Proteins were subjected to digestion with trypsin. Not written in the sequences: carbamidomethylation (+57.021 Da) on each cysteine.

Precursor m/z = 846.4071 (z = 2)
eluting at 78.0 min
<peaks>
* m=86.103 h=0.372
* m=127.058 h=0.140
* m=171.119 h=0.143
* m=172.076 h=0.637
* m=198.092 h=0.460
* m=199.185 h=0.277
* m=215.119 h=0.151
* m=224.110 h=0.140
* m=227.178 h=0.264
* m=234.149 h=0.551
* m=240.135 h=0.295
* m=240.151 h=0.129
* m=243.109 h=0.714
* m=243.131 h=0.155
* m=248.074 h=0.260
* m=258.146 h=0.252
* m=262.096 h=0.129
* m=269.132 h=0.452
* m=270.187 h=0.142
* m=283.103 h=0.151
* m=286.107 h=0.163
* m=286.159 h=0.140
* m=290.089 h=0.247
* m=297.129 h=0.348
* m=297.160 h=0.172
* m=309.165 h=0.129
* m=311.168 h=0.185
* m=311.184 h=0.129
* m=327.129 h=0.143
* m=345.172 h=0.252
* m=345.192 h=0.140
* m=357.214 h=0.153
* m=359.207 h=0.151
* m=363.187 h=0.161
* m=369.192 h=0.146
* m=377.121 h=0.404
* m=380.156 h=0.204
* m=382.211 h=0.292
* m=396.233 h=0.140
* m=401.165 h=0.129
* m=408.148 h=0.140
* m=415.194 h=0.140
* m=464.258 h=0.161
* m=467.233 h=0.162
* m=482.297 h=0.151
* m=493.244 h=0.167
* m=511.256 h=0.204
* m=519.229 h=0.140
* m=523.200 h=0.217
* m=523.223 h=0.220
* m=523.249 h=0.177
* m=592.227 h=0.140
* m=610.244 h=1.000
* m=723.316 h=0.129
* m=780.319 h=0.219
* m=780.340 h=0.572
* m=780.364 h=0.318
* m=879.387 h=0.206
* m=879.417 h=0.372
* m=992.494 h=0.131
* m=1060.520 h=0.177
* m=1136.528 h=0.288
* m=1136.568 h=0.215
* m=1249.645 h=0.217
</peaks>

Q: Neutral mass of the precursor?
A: Subtract 1.00728 from the m/z and multiply the result by 2: 1690.800 Da.

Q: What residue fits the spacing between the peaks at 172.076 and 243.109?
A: Peak-to-peak difference 71.033; matches alanine (A), residue mass 71.037.

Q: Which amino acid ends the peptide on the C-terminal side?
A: Residue: lysine (K).

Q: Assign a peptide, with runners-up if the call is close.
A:
* GNAAELGSLVGISCESK	0.99

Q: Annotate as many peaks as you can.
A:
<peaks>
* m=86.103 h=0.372 unassigned
* m=127.058 h=0.140 unassigned
* m=171.119 h=0.143 unassigned
* m=172.076 h=0.637 b2
* m=198.092 h=0.460 unassigned
* m=199.185 h=0.277 unassigned
* m=215.119 h=0.151 a3
* m=224.110 h=0.140 unassigned
* m=227.178 h=0.264 unassigned
* m=234.149 h=0.551 y2
* m=240.135 h=0.295 internal LGS-H2O
* m=240.151 h=0.129 unassigned
* m=243.109 h=0.714 b3
* m=243.131 h=0.155 unassigned
* m=248.074 h=0.260 unassigned
* m=258.146 h=0.252 internal LGS
* m=262.096 h=0.129 unassigned
* m=269.132 h=0.452 unassigned
* m=270.187 h=0.142 unassigned
* m=283.103 h=0.151 unassigned
* m=286.107 h=0.163 unassigned
* m=286.159 h=0.140 unassigned
* m=290.089 h=0.247 unassigned
* m=297.129 h=0.348 b4-NH3
* m=297.160 h=0.172 unassigned
* m=309.165 h=0.129 unassigned
* m=311.168 h=0.185 unassigned
* m=311.184 h=0.129 unassigned
* m=327.129 h=0.143 unassigned
* m=345.172 h=0.252 y3-H2O
* m=345.192 h=0.140 unassigned
* m=357.214 h=0.153 internal GSLV
* m=359.207 h=0.151 unassigned
* m=363.187 h=0.161 y3
* m=369.192 h=0.146 unassigned
* m=377.121 h=0.404 unassigned
* m=380.156 h=0.204 unassigned
* m=382.211 h=0.292 unassigned
* m=396.233 h=0.140 unassigned
* m=401.165 h=0.129 unassigned
* m=408.148 h=0.140 unassigned
* m=415.194 h=0.140 unassigned
* m=464.258 h=0.161 unassigned
* m=467.233 h=0.162 unassigned
* m=482.297 h=0.151 unassigned
* m=493.244 h=0.167 unassigned
* m=511.256 h=0.204 unassigned
* m=519.229 h=0.140 unassigned
* m=523.200 h=0.217 unassigned
* m=523.223 h=0.220 y4
* m=523.249 h=0.177 unassigned
* m=592.227 h=0.140 y5-H2O
* m=610.244 h=1.000 y5
* m=723.316 h=0.129 y6
* m=780.319 h=0.219 unassigned
* m=780.340 h=0.572 unassigned
* m=780.364 h=0.318 y7
* m=879.387 h=0.206 unassigned
* m=879.417 h=0.372 y8
* m=992.494 h=0.131 y9
* m=1060.520 h=0.177 unassigned
* m=1136.528 h=0.288 unassigned
* m=1136.568 h=0.215 y11
* m=1249.645 h=0.217 y12
</peaks>

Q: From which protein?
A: Hydroxyethylthiazole kinase (thiM, O25516, Helicobacter pylori), residues 114 to 130.

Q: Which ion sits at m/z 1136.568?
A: m/z 1136.568 represents y11, namely the last 11 residues (GSLVGISCESK), charge 1+.